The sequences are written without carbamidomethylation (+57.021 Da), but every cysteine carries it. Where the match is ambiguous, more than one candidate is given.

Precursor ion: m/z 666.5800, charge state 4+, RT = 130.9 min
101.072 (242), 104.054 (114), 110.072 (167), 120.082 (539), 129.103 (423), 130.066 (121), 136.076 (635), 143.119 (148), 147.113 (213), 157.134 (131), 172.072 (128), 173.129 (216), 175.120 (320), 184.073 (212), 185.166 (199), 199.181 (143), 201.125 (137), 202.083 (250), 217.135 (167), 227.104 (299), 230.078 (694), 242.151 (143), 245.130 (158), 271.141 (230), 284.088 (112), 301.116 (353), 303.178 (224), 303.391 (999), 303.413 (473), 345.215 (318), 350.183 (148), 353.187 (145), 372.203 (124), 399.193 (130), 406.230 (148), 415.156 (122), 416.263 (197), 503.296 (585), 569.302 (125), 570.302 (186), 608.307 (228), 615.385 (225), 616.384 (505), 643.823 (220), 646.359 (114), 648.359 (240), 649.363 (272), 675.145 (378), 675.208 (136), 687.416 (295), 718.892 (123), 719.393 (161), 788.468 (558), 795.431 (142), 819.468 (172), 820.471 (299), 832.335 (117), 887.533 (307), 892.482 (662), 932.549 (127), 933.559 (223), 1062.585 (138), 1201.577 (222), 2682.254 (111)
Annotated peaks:
* 175.120 = y1+
* 303.178 = y3+
* 416.263 = y4+
* 503.296 = y5+
* 616.384 = y6+
* 687.416 = y7+
* 788.468 = y8+
* 887.533 = y9+
* 718.892 = y14++
* 230.078 = b2+
* 301.116 = b3+
* 415.156 = b4+
* 284.088 = b3-NH3+
* 202.083 = a2+
* 242.151 = internal-IAG
* 110.072 = imm(H)
* 120.082 = imm(F)
* 719.393 = y14++ isotope
Leading candidate: NDANPATHCFVTSPELVTALSIAGR, carrying a sodium ion in place of a proton (+21.982 Da) at an undetermined site
Conf.: good
From protein: Aconitate hydratase, mitochondrial (mAcon1, Q9VIE8)
Precursor neutral mass: 2662.291 Da

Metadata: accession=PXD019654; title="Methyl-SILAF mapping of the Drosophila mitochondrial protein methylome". The sample is from Drosophila melanogaster. Protein digestion was performed with trypsin. Fragmentation technique: HCD.